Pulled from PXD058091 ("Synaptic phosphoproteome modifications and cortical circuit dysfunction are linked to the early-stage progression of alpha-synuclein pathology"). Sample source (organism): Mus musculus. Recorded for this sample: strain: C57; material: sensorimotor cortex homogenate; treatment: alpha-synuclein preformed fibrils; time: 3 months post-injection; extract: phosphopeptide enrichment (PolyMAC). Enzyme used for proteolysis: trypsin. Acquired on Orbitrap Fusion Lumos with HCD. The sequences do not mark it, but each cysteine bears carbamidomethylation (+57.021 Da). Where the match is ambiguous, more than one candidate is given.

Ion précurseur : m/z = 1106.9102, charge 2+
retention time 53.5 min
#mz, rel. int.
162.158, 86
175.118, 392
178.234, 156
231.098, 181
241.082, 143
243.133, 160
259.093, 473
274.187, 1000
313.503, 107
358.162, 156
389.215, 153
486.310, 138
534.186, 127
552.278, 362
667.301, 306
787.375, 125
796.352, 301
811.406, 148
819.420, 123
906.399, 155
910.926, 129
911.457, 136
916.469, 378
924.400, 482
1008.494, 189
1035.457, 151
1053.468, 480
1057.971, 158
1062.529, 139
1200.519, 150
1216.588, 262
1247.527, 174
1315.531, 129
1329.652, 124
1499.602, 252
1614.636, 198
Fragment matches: {"y1+ +R": 175.118, "y2+ +V": 274.187, "y3+ +D": 389.215, "y4+ +Y": 552.278, "y5+ +D": 667.301, "y6+ +E": 796.352, "y7+ +Q": 924.400, "y8+ +E": 1053.468, "y9+ +F": 1200.519, "y10+ +D": 1315.531, "b2+ +EE": 259.093, "y7-H2O+": 906.399, "y8-H2O+": 1035.457, "y12-H3PO4+": 1499.602, "y13-H3PO4+": 1614.636, "b2-H2O+": 241.082, "a2+": 231.098, "int(EL)": 243.133, "int(LED)": 358.162}
Putative peptide: EELEDDS(ph)DFEQEDYDVR
Reliability: 0.99
Alternative assignments: none close
PTMs: phosphorylation on S7
Chemical formula: C88H126N21O44P
Monoisotopic mass: 2211.8005 Da
Error: +2.4 ppm
Backbone bonds with an ion: 11 of 16
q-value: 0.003
Organism: Mus musculus
Precursor neutral mass: 2211.806 Da
Stretches of unproven order: L3-S7